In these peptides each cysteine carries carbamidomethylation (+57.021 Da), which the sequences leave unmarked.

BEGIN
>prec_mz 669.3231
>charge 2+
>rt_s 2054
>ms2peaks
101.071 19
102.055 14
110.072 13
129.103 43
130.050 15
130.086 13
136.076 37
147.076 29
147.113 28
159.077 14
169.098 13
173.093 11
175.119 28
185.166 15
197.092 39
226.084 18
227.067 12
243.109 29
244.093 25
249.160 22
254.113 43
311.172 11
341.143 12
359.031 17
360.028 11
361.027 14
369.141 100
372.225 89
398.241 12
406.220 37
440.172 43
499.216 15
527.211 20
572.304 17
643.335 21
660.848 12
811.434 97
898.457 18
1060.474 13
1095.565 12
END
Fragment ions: Imm-E at 102.055; y1-H2O at 129.103; y1-NH3 at 130.086; y1 at 147.113; int AS at 159.077; a2 at 169.098; b2 at 197.092; int GDA at 244.093; b3 at 254.113; int PAAA at 311.172; a4 at 341.143; b4 at 369.141; y4 at 372.225; y9²⁺ at 406.220; b5 at 440.172; a6 at 499.216; b6 at 527.211; y6 at 572.304; y7 at 643.335; y9 at 811.434; y10 at 898.457
ID: VN(-17.03)GDASPAAAEPGAK
Conf.: 75%
Next best: -
Observed mass: 1336.632 Da

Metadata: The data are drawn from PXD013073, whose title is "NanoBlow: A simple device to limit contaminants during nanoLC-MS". Source species: Mus musculus. Cleaved with trypsin. Fragmentation: HCD; instrument: Q Exactive.